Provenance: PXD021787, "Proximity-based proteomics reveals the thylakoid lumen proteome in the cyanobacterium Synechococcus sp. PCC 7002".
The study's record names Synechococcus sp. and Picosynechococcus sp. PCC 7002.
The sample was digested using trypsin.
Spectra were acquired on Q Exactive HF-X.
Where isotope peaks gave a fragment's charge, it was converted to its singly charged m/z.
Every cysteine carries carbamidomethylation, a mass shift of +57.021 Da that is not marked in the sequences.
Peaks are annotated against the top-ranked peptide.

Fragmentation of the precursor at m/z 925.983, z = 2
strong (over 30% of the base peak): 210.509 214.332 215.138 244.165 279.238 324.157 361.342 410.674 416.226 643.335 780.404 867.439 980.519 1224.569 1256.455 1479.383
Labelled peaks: 215.138 b2, 416.226 y4, 867.439 y9, 780.404 y8, 1224.569 y12, 980.519 y10
Sequence: TLIEGLDEISHGGLPSGR
Conf.: 90%
Molecular formula: C79H131N23O28 | Monoisotopic mass: 1849.9534 Da | Cleavages seen: 6 of 17 | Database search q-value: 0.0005 | Neutral mass: 1849.951 Da | Order not shown by the fragments: T1-L2, I3-L6, D7-E8, H11-L14, P15-R18